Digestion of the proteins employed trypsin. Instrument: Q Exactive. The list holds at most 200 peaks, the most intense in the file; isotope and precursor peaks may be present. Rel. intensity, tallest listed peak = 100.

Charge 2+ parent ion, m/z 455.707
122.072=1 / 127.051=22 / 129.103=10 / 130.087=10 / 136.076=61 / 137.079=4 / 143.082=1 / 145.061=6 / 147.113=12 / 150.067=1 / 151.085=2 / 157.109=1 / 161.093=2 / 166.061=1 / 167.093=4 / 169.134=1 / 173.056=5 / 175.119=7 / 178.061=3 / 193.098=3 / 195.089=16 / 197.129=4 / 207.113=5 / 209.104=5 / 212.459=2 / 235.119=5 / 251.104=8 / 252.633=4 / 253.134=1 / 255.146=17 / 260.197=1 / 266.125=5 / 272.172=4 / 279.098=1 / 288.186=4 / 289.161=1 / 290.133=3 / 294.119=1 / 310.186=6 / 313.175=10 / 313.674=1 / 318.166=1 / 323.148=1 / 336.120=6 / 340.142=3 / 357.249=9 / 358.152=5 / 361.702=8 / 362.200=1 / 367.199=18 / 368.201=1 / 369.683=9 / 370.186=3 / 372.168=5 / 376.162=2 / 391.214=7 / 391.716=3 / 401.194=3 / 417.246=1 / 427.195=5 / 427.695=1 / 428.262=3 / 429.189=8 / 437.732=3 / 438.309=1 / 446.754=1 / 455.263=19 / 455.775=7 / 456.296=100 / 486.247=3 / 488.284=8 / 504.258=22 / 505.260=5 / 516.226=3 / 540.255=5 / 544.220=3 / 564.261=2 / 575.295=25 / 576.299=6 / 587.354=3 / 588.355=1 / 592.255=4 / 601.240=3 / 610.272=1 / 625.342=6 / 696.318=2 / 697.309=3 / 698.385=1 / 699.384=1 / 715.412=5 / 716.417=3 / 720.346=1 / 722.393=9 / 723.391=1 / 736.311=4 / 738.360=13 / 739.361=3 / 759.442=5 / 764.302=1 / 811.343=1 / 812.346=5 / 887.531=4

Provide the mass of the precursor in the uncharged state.
Multiplying (m/z − 1.00728) by 2 gives a neutral mass of 909.399 Da.

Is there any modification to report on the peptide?
None to report.

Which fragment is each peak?
129.103: y1-H2O, 130.087: y1-NH3, 136.076: immonium Y, 137.079: immonium Y+i, 145.061: a2, 147.113: y1, 167.093: int HG-CO, 173.056: b2, 195.089: int HG, 209.104: int AH, 251.104: int DY-CO, 252.633: y4²⁺, 253.134: y4²⁺+i, 266.125: int AHG, 279.098: int DY, 336.120: b3, 358.152: int HGY, 367.199: y3, 368.201: y3+i, 369.683: y6²⁺, 370.186: y6²⁺+i, 372.168: int YAH, 427.195: y7²⁺, 427.695: y7²⁺+i, 429.189: int YAHG, 486.247: y4-H2O, 504.258: y4, 505.260: y4+i, 544.220: b5, 575.295: y5, 576.299: y5+i, 601.240: b6, 736.311: a7, 738.360: y6, 739.361: y6+i, 764.302: b7

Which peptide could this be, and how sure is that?
GDYAHGYK (confidence 0.99)
Probable co-eluting peptide: STPHAELR (2+, m/z 455.74): 175.119: y1, 417.246: y3, 488.284: y4, 625.342: y5, 722.393: y6